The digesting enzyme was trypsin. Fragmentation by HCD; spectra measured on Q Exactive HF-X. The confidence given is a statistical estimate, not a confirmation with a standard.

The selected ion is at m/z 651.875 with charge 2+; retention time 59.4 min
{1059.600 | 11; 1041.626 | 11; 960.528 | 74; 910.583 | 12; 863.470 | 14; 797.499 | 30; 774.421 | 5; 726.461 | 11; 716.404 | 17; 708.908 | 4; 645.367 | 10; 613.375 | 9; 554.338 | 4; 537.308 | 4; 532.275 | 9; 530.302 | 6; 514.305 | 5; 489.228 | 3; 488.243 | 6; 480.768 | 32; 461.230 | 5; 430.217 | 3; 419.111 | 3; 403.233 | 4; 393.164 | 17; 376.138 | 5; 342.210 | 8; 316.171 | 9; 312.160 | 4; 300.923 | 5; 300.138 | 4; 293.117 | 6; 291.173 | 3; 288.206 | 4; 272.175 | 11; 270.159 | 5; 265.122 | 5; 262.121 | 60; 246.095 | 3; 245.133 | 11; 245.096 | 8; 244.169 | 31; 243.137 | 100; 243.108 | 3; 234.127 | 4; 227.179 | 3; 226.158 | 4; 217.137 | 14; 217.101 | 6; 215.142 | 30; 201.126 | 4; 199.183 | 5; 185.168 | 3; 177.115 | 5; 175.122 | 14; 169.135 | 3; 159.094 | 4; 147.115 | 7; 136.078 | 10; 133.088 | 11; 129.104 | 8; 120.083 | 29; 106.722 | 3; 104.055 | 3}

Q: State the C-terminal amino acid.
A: It is lysine (K).

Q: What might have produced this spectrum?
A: FNMLAIVNGVPK (0.99)

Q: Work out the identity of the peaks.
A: {"imm(M)": 104.055, "imm(F)": 120.083, "y1-H2O+": 129.104, "y1+": 147.115, "y2-H2O+": 226.158, "a2+": 234.127, "y2+": 244.169, "b2-NH3+": 245.096, "b2+": 262.121, "int(MLA)": 316.171, "b3-NH3+": 376.138, "b3+": 393.164, "int(NMLA)": 430.217, "b4-H2O+": 488.243, "b4-NH3+": 489.228, "y5+": 514.305, "y6+": 613.375, "y7+": 726.461, "y8+": 797.499, "y9+": 910.583, "y10+": 1041.626}

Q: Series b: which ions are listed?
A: b2 and b3.

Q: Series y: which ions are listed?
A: y1, y2, y5, y6, y7, y8, y9 and y10.

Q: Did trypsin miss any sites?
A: No missed sites.

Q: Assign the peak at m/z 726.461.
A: mz=726.461; ion=y7+; description=the last 7 residues (IVNGVPK), charge 1+